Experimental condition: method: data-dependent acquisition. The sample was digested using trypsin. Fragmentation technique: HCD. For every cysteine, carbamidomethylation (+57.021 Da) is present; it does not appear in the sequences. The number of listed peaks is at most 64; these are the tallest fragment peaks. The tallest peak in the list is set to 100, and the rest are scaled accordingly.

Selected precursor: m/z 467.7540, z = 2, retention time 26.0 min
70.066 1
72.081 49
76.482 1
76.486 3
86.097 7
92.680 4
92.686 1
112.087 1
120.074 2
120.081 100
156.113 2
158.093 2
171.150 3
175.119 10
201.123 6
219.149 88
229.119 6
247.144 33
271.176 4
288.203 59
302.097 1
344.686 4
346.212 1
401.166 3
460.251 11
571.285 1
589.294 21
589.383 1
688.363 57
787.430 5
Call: FVVEGDLR - 99%
Modifications: none | Molecular formula: C42H67N11O13 | Monoisotopic mass: 933.4920 Da | Matched intensity: 96% | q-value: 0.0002 | Observed mass: 933.493 Da | Order not shown by the fragments: G5-D6
Assigned peaks:
175.119	y1
288.203	y2
460.251	y4
589.294	y5
688.363	y6
344.686	y6²⁺
787.430	y7
247.144	b2
346.212	b3
158.093	y1-NH3
271.176	y2-NH3
571.285	y5-H2O
219.149	a2
201.123	internal VE-CO
229.119	internal VE
302.097	internal EGD
401.166	internal VEGD
72.081	imm(V)
86.097	imm(L/I)
112.087	imm(R-NH3)
120.081	imm(F)